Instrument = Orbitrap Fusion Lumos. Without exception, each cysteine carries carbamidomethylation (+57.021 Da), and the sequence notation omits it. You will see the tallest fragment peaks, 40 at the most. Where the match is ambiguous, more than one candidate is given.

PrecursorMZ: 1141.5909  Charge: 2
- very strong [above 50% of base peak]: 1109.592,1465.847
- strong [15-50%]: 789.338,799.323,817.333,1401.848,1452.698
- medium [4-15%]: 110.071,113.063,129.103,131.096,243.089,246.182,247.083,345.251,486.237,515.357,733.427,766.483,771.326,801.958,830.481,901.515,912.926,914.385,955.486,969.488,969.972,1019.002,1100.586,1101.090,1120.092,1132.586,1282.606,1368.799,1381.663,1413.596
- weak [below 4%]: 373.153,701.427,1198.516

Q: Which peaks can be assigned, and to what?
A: precursor-CH4SO^2 at 1109.592 | y15 at 1465.847 | b8 at 817.333 | b15 at 1452.698 | b8-H2O at 799.323 | y15-CH4SO at 1401.848 | a8 at 789.338 | y8 at 830.481 | y7 at 733.427 | precursor-H2O^2 at 1132.586 | b14 at 1381.663 | y2 at 246.182 | b19^2 at 912.926 | y9 at 901.515 | b21^2 at 1019.002 | y3 at 345.251 | y14 at 1368.799 | b9 at 914.385 | Imm-H at 110.071 | y8-CH4SO at 766.483 | int PM[Oxidation]AGL at 486.237 | y16^2 at 801.958 | y5 at 515.357 | y1-H2O at 129.103 | int PM[Oxidation]AG at 373.153

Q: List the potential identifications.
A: TSSETSSHPPGTIVAPM[Oxidation]AGLVVK
Confidence: confident

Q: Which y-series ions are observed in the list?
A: y2, y3, y5, y7, y8, y9, y14, y15 and y16.